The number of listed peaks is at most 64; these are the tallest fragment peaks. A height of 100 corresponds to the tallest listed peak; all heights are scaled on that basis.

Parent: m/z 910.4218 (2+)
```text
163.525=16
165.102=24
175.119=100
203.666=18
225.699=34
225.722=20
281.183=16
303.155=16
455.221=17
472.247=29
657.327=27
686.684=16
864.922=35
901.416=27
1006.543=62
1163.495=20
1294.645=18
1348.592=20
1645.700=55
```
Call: FC[Carbamidomethyl]SNC[Carbamidomethyl]GAPLRGGAPAER (possible, 60%)
Measured neutral mass: 1818.829 Da
Fragment annotation:
175.119	y1
455.221	y4-NH3
472.247	y4
657.327	y7
901.416	parent-H2O++
1006.543	y10-NH3
1163.495	b10
1294.645	y13-NH3
1348.592	b13
1645.700	b16

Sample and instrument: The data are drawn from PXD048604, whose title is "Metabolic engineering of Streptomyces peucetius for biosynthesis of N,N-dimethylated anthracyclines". This one is from Streptomyces peucetius subsp. caesius. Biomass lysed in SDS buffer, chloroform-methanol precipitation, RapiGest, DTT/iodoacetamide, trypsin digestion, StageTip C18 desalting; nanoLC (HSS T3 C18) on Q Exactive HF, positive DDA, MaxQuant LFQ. The protease here was trypsin. Fragmentation by HCD; spectra measured on Q Exactive HF.